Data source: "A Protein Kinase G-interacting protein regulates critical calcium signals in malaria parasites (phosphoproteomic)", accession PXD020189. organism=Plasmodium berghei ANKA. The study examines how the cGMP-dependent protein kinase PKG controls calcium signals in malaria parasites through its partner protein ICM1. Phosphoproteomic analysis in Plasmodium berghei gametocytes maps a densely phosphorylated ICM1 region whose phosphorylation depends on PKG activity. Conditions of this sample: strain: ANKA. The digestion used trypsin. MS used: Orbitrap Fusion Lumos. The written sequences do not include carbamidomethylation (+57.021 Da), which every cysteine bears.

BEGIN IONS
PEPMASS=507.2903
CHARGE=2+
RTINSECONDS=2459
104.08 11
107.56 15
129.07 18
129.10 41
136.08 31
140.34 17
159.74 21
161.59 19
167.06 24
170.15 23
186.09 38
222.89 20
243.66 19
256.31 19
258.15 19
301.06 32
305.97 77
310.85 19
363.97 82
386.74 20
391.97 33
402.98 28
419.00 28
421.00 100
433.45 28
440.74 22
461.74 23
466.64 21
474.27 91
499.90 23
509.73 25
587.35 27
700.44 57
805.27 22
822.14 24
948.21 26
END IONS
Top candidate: GAGQIIPTTR
ID confidence: confident, 99%
Lower-ranked matches: -
Elemental formula: C43H76N14O14
Share of listed intensity explained: 20%
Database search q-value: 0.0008
Taxon: Plasmodium berghei
Residues the ladder does not order: G1-A2, P7-R10
Marked peaks: b2 (129.07), b3 (186.09), y4 (474.27), y5 (587.35), y6 (700.44)